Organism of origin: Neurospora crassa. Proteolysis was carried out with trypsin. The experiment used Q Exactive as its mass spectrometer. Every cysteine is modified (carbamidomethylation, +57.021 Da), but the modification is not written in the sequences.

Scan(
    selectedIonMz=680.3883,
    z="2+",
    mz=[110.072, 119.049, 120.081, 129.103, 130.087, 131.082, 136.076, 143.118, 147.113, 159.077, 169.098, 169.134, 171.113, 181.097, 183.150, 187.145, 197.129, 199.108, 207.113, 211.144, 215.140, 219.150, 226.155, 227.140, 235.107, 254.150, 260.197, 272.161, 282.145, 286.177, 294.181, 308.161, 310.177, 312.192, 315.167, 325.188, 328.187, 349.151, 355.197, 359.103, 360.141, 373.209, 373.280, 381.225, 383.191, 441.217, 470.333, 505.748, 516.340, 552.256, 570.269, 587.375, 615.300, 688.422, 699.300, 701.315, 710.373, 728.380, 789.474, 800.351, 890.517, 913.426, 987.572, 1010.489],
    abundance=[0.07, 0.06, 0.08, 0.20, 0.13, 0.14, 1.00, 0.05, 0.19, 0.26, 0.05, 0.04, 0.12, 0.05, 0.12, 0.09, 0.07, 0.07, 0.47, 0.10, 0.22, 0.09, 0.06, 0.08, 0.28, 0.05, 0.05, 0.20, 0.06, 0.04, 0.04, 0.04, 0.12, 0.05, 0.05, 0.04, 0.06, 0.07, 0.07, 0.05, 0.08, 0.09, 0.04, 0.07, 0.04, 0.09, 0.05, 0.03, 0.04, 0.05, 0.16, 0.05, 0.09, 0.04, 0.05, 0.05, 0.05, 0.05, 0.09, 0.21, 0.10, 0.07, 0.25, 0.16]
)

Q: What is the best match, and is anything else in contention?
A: SALTPTTTAE(me)LIK (0.90)

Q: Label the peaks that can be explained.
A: 147.11 is y(1); 260.20 is y(2); 373.28 is y(3); 516.34 is y(4); 587.38 is y(5); 688.42 is y(6); 789.47 is y(7); 890.52 is y(8); 987.57 is y(9); 159.08 is b(2); 272.16 is b(3); 373.21 is b(4); 129.10 is y(1)-H2O; 130.09 is y(1)-NH3; 254.15 is b(3)-H2O; 355.20 is b(4)-H2O; 131.08 is a(2); 286.18 is internal-ALT; 294.18 is internal-LTP-H2O; 310.18 is internal-AE(me)L-H2O; 312.19 is internal-LTP; 328.19 is internal-AE(me)L; 615.30 is internal-PTTTAE(me)

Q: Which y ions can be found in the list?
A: y1, y2, y3, y4, y5, y6, y7, y8 and y9.

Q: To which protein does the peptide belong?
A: Saccharopine dehydrogenase [NAD(+), L-lysine-forming] (lys-4, Q7SFX6), residues 19 to 31.

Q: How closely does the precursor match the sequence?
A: Error -2.7 ppm vs. calculated m/z 680.3901.